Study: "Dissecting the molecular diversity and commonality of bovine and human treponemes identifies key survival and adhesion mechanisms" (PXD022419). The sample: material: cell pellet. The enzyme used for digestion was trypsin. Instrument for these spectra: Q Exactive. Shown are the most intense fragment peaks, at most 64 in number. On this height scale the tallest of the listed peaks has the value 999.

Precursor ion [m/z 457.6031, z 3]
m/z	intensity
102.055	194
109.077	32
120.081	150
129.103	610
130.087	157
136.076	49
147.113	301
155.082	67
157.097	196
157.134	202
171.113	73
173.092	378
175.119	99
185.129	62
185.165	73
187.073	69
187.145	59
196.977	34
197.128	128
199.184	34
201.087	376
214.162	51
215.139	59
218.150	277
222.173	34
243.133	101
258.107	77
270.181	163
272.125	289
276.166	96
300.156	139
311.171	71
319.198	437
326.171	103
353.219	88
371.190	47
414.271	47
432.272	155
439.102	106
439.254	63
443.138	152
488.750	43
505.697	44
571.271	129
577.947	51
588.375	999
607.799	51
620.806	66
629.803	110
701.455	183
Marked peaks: immonium E at 102.055, y1-H2O at 129.103, y1-NH3 at 130.087, y1 at 147.113, GV internal at 157.097, AL-CO internal at 157.134, IG internal at 171.113, a2 at 173.092, AL internal at 185.129, EG internal at 187.073, LT-CO internal at 187.145, LT-H2O internal at 197.128, b2 at 201.087, LT internal at 215.139, y2 at 218.150, LE internal at 243.133, GVI internal at 270.181, b3 at 272.125, LEG internal at 300.156, y3 at 319.198, ALEG internal at 371.190, y4-H2O at 414.271, b6 at 571.271, y6 at 588.375, y7 at 701.455
Possible peptides:
- AEALEGVIGVLTAK	99%
Mods: none | Chemical formula: C61H107N15O20 | Calculated mass: 1369.7817 Da | Mass error: +4.2 ppm | Order taken from the database: A1-E2, L4-G6, G9-L11